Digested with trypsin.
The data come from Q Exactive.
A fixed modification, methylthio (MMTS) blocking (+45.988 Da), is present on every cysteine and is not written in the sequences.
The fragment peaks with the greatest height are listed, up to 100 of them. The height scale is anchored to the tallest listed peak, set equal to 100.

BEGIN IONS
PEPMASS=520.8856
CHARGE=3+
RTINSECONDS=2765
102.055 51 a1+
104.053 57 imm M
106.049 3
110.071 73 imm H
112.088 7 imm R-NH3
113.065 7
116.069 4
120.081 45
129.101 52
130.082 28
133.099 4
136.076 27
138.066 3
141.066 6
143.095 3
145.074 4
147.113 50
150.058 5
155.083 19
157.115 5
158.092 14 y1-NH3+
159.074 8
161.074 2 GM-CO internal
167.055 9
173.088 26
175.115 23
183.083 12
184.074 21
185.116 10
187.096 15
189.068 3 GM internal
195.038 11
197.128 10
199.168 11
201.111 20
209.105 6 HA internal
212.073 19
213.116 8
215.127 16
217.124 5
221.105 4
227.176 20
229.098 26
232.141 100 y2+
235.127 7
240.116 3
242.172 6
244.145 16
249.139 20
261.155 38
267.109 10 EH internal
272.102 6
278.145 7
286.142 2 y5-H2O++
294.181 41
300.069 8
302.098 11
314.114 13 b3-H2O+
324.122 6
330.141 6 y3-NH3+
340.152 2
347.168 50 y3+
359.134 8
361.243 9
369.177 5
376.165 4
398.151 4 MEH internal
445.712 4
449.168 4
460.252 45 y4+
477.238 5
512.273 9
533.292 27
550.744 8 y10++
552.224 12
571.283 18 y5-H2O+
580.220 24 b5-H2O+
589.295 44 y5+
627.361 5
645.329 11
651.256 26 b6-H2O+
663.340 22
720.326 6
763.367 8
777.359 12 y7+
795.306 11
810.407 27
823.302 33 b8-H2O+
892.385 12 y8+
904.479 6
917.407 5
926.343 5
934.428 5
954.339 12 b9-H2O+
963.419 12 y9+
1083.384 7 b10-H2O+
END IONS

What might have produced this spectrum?
EAMEHAN(deam)GMELDGR, 99%

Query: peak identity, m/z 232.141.
m/z 232.141 = y2+; the last 2 residues (GR), charge 1+.